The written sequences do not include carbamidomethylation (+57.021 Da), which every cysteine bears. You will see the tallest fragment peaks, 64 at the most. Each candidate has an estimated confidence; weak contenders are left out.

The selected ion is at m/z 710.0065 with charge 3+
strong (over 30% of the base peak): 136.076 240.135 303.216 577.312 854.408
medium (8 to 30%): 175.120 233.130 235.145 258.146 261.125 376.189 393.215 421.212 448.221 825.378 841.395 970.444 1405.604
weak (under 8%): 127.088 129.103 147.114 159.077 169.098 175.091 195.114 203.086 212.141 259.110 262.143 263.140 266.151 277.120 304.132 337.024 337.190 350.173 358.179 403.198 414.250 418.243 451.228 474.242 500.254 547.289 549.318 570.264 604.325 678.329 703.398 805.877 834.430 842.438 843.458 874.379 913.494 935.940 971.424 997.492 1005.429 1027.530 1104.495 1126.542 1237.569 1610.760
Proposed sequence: ASVYPPAANMEYMVWDKR
Confidence: near certain
PTMs: none
Elemental formula: C96H142N24O27S2
Calculated mass: 2126.9918 Da
Precursor error: +2.8 ppm
Share of listed intensity explained: 66%
Protein's organism: Homo sapiens
Neutral mass: 2126.998 Da
Order taken from the database: A1-S2, P6-M10
Labelled peaks: y1 at 175.12 | y2 at 303.22 | y3 at 418.24 | y4 at 604.33 | y5 at 703.40 | y6 at 834.43 | y7 at 997.49 | y8 at 1126.54 | y13 at 1610.76 | y13^2+ at 805.88 | y14^2+ at 854.41 | y15^2+ at 935.94 | b2 at 159.08 | b3 at 258.15 | b4 at 421.21 | b3-18 at 240.14 | b4-18 at 403.20 | b5-18 at 500.25 | a4 at 393.22 | internal PA at 169.10 | internal PP at 195.11 | internal YP-28 at 233.13 | internal VY-28 at 235.15 | internal YP at 261.13 | internal VY at 263.14 | internal PPA at 266.15 | internal PPAA at 337.19 | internal SVY at 350.17 | internal YPP at 358.18 | immonium Y at 136.08

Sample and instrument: The sample was prepared from Homo sapiens. enzyme=trypsin. Ions fragmented via HCD.